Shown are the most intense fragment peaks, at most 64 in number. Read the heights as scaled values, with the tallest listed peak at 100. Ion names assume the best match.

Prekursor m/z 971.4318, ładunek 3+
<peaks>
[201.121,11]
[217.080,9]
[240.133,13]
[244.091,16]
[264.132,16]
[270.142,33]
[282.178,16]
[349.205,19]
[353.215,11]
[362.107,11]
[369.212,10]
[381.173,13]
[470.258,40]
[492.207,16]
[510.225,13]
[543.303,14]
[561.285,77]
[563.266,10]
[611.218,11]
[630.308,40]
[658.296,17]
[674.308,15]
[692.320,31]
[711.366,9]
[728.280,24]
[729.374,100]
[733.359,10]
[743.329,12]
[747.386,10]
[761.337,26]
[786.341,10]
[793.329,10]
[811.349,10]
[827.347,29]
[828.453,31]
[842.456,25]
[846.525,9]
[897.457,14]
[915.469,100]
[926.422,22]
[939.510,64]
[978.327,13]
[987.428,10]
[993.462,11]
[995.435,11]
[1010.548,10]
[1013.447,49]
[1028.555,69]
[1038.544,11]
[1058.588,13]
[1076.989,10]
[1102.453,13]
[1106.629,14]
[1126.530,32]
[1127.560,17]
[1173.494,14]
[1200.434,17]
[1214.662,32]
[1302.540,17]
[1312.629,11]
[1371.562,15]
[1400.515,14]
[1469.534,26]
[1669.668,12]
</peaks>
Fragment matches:
m/z 349.205: y(3)
m/z 561.285: y(5)
m/z 728.280: y(6)
m/z 827.347: y(7)
m/z 926.422: y(8)
m/z 1013.447: y(9)
m/z 1126.530: y(10)
m/z 1312.629: y(12)
m/z 492.207: b(4)
m/z 692.320: b(6)
m/z 1200.434: b(10)
m/z 1400.515: b(12)
m/z 630.308: y(6)-H3PO4
m/z 729.374: y(7)-H3PO4
m/z 915.469: y(9)-H3PO4
m/z 995.435: y(9)-H2O
m/z 1028.555: y(10)-H3PO4
m/z 1214.662: y(12)-H3PO4
m/z 674.308: b(6)-H2O
m/z 761.337: b(7)-H3PO4
m/z 987.428: b(9)-H3PO4
m/z 1102.453: b(10)-H3PO4
m/z 1173.494: b(11)-H3PO4
m/z 1302.540: b(12)-H3PO4
m/z 1469.534: b(13)-H2O
m/z 201.121: int(SL)
m/z 217.080: int(TD)
m/z 244.091: int(DQ)
Top candidate: FTDQSLS[Phospho]PEDAESLSVLSVVS[Phospho]PDTTK, 95%
Theoretical neutral mass: 2911.2665 Da | Precursor error: +2.4 ppm | Bond coverage: 12 of 25 | Precursor neutral mass: 2911.274 Da | Residues the ladder does not order: F1-Q4, S5-L6, S7-D10, A11-E12, S13-L14, S15-V16, P22-D23, T24-K26

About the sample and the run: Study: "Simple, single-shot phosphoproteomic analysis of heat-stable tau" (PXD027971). The study's record names Macaca mulatta and Rattus norvegicus. The enzyme used for digestion was trypsin. MS/MS acquired on Q Exactive.